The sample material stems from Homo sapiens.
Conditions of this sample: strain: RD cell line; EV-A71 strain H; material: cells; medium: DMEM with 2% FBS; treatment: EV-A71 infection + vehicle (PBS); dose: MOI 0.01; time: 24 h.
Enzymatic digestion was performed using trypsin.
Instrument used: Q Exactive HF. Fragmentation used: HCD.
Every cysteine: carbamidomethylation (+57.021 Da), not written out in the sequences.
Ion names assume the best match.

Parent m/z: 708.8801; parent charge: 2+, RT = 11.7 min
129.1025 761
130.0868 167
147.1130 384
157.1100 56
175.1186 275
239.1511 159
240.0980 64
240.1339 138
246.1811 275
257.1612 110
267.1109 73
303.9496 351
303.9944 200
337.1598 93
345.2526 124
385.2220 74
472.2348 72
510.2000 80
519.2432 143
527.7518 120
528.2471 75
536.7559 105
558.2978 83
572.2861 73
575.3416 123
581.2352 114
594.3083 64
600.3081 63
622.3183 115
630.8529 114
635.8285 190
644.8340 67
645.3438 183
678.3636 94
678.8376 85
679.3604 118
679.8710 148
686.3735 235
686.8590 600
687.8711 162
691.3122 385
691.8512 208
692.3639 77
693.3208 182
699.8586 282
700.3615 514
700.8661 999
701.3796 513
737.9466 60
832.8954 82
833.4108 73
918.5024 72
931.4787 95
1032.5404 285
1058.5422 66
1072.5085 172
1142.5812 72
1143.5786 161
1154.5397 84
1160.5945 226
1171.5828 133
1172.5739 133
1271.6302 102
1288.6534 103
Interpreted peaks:
129.10	y1-H2O+
130.09	y1-NH3+
147.11	y1+
239.15	b2-H2O+
240.13	b2-NH3+
246.18	y2+
257.16	b2+
345.25	y3+
385.22	b3+
472.23	b8++
527.75	b9-H2O++
528.25	b9-NH3++
536.76	b9++
572.29	y10-NH3++
575.34	y5+
600.31	b5+
635.83	b11++
644.83	y11++
686.37	y6-NH3+
699.86	precursor-H2O++
700.36	precursor-NH3++
931.48	y8+
1032.54	y9+
1072.51	b9+
1142.58	y10-H2O+
1143.58	y10-NH3+
1154.54	b10-NH3+
1160.59	y10+
1171.58	b10+
1271.63	y11-NH3+
1288.65	y11+
ID: KQQTNNQTEVVK
How sure: 0.99
Precursor error: +6.2 ppm
Bonds covered: 10 of 11
From protein: DBIRD complex subunit ZNF326 (ZNF326, Q5BKZ1)
Location: 372-383
Protein's organism: Homo sapiens
Precursor neutral mass: 1415.746 Da